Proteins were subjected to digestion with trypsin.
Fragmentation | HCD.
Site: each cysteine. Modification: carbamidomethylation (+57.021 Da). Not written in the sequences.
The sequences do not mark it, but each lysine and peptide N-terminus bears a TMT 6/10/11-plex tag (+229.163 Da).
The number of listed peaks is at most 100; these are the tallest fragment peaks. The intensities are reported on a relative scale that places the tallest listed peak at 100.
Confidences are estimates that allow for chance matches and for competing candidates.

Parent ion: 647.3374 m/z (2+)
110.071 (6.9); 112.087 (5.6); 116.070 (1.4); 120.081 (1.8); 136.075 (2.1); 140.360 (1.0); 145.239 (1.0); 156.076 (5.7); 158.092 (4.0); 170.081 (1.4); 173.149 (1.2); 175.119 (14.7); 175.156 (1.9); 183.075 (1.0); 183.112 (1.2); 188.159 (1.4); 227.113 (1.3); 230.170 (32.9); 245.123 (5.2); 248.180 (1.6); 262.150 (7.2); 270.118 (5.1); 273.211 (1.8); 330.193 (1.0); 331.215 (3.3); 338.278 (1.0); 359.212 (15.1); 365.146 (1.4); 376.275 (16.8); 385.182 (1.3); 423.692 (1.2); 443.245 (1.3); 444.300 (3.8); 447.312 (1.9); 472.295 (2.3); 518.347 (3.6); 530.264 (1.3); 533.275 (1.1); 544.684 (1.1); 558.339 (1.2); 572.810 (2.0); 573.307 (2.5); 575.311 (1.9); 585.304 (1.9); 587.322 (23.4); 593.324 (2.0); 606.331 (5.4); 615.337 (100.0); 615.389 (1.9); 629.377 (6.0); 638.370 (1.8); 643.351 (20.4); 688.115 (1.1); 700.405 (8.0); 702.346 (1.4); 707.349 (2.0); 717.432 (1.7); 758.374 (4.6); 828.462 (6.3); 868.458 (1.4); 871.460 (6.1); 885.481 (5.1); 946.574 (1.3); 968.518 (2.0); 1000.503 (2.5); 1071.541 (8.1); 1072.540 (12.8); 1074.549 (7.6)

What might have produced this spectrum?
EIDLQGM(ox)SR
P(correct): 99%
Lower-ranked matches: n/a

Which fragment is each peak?
112.087 = immonium R-NH3, 158.092 = y1-NH3, 175.119 = y1, 230.170 = intact tag, 245.123 = y2-NH3, 262.150 = y2, 331.215 = a1, 359.212 = b1, 444.300 = a2, 472.295 = b2, 530.264 = y5-CH4SO, 587.322 = b3, 615.337 = precursor-CH4SO²⁺, 643.351 = y6-CH4SO, 700.405 = b4, 707.349 = y6, 758.374 = y7-CH4SO, 828.462 = b5, 868.458 = b6-NH3, 871.460 = y8-CH4SO, 885.481 = b6, 968.518 = b7-CH4SO

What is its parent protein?
non-specific serine/threonine protein kinase (CHLRE_05g232750v5, Q6UPR2), residues 39 to 47.